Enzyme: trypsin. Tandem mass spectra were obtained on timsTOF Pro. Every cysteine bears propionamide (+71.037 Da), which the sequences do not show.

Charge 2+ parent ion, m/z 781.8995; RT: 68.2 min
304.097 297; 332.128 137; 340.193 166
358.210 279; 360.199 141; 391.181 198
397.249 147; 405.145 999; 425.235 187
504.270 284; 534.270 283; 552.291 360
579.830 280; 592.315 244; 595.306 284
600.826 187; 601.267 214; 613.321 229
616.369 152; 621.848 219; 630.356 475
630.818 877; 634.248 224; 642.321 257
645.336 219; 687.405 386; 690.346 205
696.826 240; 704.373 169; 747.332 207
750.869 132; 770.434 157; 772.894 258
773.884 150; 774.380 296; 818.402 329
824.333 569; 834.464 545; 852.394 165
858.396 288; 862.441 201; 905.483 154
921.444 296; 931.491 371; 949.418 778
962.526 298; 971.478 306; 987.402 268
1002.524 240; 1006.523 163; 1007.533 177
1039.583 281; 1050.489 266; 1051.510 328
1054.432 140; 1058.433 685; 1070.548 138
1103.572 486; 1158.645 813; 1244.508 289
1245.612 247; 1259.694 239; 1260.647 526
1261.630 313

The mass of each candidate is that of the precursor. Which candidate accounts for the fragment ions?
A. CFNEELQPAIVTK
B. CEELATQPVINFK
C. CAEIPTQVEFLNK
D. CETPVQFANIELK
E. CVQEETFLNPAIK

Which one? D, CETPVQFANIELK. Count of matched b and y ions: 0 for A, 3 for B, 0 for C, 11 for D and 1 for E.

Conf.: firm
Interpreted peaks: 304.097 [b2]; 405.145 [b3]; 579.830 [y10(2+)]; 601.267 [b5]; 616.369 [y5]; 621.848 [y11-NH3(2+)]; 630.356 [y11(2+)]; 687.405 [y6]; 772.894 [precursor-H2O(2+)]; 834.464 [y7]; 962.526 [y8]; 1158.645 [y10]; 1259.694 [y11]
Looks chimeric with: TAM[+15.9949]DQALQWLEDK, charge 2, m/z 782.87; its peaks: 391.181 [y3]; 504.270 [y4]; 634.248 [b6]; 690.346 [y5]; 747.332 [b7]; 818.402 [y6]; 931.491 [y7]; 1002.524 [y8]; 1245.612 [y10]